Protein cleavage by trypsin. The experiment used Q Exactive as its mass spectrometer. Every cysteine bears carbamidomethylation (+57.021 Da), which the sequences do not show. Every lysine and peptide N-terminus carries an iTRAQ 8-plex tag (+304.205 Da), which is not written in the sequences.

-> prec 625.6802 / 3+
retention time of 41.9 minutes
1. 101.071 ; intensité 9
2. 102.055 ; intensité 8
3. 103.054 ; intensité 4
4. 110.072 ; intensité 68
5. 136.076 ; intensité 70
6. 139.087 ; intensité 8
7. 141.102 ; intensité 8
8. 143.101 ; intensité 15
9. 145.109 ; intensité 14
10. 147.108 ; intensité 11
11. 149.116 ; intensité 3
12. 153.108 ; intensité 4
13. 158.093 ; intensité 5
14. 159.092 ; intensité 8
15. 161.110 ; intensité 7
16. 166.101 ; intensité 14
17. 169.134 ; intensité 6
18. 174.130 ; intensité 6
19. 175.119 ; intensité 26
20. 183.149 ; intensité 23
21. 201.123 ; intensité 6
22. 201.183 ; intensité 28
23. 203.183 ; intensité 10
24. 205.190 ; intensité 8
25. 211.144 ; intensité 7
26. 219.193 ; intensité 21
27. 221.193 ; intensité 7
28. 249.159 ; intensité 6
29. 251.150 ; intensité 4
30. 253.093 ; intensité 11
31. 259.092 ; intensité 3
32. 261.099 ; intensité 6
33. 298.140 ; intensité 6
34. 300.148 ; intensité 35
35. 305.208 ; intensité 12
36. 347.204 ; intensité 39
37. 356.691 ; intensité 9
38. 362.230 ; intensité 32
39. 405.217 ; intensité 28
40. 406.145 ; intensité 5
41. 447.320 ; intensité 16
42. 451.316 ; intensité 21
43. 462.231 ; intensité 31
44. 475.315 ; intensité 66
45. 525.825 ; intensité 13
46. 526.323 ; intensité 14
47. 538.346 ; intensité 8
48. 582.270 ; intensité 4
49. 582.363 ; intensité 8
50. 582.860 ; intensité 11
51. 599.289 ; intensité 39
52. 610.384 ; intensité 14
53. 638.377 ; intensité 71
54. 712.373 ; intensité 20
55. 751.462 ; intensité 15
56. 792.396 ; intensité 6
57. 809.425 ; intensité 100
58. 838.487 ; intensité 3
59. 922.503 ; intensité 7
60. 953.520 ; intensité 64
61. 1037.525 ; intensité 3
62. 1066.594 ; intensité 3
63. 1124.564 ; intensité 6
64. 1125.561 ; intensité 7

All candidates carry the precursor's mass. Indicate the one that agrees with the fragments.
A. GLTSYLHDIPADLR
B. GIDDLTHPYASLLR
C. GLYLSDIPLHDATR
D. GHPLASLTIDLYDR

Candidate C. b and y ions matched to peaks: 3 for A, 3 for B, 19 for C and 2 for D.

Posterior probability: 0.99
Ions assigned:
110.07  imm H
136.08  imm Y
158.09  y_1-NH3
175.12  y_1
183.15  internal-IP-CO
201.12  internal-LS
211.14  internal-IP
251.15  internal-LH
253.09  internal-HD
300.15  y_5 2+
347.20  y_3
356.69  y_6 2+
362.23  b_1
405.22  y_7 2+
447.32  a_2
462.23  y_4
475.32  b_2
582.27  y_5-NH3
599.29  y_5
610.38  a_3
638.38  b_3
712.37  y_6
751.46  b_4
792.40  y_7-NH3
809.43  y_7
838.49  b_5
922.50  y_8
953.52  b_6
1037.53  y_9
1066.59  b_7
1124.56  y_10
1125.56  y_10 M+1